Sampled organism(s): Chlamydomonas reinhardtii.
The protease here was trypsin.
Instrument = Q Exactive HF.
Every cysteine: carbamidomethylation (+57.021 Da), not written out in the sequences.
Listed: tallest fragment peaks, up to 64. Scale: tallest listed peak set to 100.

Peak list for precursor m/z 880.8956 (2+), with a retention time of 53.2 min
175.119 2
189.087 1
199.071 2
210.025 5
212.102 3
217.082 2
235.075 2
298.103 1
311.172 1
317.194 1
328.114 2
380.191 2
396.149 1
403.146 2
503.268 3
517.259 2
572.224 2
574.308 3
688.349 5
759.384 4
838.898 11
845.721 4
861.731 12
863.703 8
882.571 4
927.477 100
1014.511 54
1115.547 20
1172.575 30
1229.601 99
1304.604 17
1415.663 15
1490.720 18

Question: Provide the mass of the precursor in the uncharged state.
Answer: The value is 1759.777 Da, the product of (m/z − 1.00728) and 2.

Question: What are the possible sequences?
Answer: DTEGEGGTSPAANAWAAR (almost certain, 99%)

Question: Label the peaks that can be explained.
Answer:
175.119 y1
189.087 a2
199.071 b2-H2O
217.082 b2
317.194 y3
328.114 b3-H2O
403.146 b4
503.268 y4
574.308 y5
688.349 y6
759.384 y7
927.477 y9
1014.511 y10
1115.547 y11
1172.575 y12
1229.601 y13
1415.663 y15

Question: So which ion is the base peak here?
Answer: m/z 927.477, ion y9, the last 9 residues (PAANAWAAR), charge 1+.

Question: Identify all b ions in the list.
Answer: b2 and b4.

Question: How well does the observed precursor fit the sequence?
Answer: Referenced to the computed m/z of 880.8954, the error is +0.3 ppm.

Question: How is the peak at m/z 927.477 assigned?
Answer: m/z: 927.477 | Ion: y9 | Description: the last 9 residues (PAANAWAAR), charge 1+